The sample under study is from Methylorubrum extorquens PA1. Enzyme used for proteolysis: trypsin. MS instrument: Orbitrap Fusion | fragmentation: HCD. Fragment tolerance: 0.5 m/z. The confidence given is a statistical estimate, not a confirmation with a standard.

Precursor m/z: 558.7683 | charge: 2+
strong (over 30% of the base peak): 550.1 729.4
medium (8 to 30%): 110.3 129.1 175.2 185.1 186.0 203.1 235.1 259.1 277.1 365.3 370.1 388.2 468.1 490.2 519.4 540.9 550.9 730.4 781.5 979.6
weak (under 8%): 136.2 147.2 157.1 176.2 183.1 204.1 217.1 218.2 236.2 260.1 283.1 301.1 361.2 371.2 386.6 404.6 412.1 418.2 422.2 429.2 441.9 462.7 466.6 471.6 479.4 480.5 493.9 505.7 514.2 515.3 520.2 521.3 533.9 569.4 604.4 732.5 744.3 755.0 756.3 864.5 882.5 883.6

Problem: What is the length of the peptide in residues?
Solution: Residues: 11.

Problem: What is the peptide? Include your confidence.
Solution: SDGQPITAGDR
Confidence: secure

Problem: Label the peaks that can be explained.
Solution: 175.2 = y1, 418.2 = y4, 519.4 = y5, 729.4 = y7, 365.3 = y7^2, 203.1 = b2, 388.2 = b4, 157.1 = y1-18, 185.1 = b2-18, 186.0 = b2-17, 370.1 = b4-18, 468.1 = b5-17, 550.1 = precursor-18^2, 520.2 = y5 iso1, 730.4 = y7 iso1

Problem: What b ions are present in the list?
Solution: b2 and b4.

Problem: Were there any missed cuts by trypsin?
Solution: None.

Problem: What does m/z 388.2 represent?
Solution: m/z 388.2 = b4; the first 4 residues (SDGQ), charge 1+.